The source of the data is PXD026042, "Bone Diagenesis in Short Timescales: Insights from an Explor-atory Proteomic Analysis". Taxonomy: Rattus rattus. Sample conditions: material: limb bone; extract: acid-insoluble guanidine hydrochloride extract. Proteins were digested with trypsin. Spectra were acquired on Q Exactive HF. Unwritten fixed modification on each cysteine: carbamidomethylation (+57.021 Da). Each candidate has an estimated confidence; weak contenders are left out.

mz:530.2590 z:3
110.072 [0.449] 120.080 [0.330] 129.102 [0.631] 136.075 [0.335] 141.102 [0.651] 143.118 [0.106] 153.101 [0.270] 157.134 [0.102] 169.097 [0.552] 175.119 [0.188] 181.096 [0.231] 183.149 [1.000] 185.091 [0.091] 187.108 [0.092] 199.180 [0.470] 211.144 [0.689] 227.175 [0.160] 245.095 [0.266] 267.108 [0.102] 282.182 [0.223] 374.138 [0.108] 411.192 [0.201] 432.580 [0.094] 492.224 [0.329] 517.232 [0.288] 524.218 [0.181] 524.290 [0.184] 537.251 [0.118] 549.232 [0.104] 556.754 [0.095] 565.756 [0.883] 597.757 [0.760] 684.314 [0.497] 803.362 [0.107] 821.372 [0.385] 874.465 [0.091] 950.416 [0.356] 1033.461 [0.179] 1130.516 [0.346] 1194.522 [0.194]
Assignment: APLIPM(+15.99)EHCTTRF
Confidence: high
Not ruled out: APLIP(+15.99)MEHCTTRF (very low)
The fragments leave the site open.
PTMs: oxidation on M6 | Chemical formula: C69H109N19O20S2 | Theoretical neutral mass: 1587.7538 Da | Mass error: +0.9 ppm | Cleavages seen: 8 of 12 | Protein match: SPARC (Sparc, P16975) | Residues the ladder does not order: A1-P2, T10-F13
Peak identities (top candidate): 110.07: immonium H, 120.08: immonium F, 141.10: a_2+, 169.10: b_2+, 183.15: int. PL-CO, 199.18: int. LI-CO, 211.14: int. PL, 227.18: int. LI, 245.10: int. PM(+15.99), 267.11: int. EH, 282.18: b_3+, 374.14: int. PM(+15.99)E, 411.19: y_6++, 517.23: y_8-CH4SO++, 524.29: y_4+, 549.23: y_8++, 565.76: y_9-CH4SO++, 597.76: y_9++, 684.31: y_5+, 803.36: y_6-H2O+, 821.37: y_6+, 950.42: y_7+, 1033.46: y_8-CH4SO+, 1130.52: y_9-CH4SO+, 1194.52: y_9+